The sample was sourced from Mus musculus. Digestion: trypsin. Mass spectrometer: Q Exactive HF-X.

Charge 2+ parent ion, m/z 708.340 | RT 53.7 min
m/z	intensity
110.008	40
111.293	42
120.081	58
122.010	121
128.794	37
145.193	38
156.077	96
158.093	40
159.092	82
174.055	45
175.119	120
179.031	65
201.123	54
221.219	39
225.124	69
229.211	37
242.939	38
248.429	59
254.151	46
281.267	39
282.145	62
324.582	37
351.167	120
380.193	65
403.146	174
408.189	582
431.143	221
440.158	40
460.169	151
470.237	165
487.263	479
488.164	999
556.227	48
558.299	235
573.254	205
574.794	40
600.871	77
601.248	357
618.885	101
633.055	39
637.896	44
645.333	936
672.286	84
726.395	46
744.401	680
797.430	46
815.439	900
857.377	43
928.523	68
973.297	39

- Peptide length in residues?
  The peptide has 15 residues.

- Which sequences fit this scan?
  [-17.0265]-QLGC[+45.9877]GLAVSAPGSAR (0.90)

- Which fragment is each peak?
  488.16: b5 | 645.33: y7 | 815.44: y9 | 744.40: y8 | 487.26: y5 | 601.25: b6 | 558.30: y6 | 431.14: b4 | 573.25: a6 | 403.15: a4 | 470.24: y5-NH3 | 460.17: a5 | 175.12: y1 | 672.29: b7 | 225.12: b2 | 928.52: y10 | 282.15: b3 | 254.15: a3 | 726.40: y8-H2O | 797.43: y9-H2O | 158.09: y1-NH3